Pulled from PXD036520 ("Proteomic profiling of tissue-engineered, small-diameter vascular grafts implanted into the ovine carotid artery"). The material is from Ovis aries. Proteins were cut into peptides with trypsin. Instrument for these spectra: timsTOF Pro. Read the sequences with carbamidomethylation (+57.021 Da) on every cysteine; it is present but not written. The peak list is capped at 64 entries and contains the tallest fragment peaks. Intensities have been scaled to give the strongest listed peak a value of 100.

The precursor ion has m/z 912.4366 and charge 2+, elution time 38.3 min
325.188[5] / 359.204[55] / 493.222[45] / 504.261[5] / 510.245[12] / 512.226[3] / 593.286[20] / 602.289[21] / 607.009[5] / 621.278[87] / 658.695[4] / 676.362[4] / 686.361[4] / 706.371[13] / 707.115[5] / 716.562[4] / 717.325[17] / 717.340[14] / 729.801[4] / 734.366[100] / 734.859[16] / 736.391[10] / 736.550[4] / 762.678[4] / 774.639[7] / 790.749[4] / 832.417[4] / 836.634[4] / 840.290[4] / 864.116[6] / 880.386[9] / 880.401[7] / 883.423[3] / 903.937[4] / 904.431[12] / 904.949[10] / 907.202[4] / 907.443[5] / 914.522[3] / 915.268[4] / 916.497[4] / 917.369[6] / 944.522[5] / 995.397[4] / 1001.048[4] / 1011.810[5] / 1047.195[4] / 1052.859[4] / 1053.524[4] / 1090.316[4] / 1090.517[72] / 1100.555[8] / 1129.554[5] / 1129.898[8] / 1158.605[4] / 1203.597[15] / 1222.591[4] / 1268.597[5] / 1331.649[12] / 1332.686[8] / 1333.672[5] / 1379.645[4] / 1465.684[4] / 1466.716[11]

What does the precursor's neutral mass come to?
Neutral mass = 2 × (m/z − 1.00728) = 1822.859 Da.

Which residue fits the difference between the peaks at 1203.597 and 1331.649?
Gap: 128.052 | Match: glutamine (Q) | Residue mass: 128.059

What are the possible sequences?
(pyro)-QLMHQLPIYDQDPSR
Assignment confidence: firm

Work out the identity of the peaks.
359.20: y3; 493.22: b4; 593.29: a5; 602.29: y5; 621.28: b5; 706.37: a6; 717.33: y6; 717.34: b6-NH3; 734.37: b6; 734.86: y12^2; 880.39: y7; 903.94: p-NH3^2; 1090.52: y9; 1203.60: y10; 1222.59: b10; 1331.65: y11; 1465.68: b12

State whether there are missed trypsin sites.
None present.

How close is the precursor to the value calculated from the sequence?
The expected m/z is 912.4409, making the error -4.7 ppm.

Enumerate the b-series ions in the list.
b4, b5, b6, b10 and b12.

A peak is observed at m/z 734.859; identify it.
The identity of the m/z 734.859 peak is y12^2: the last 12 residues (HQLPIYDQDPSR), charge 2+.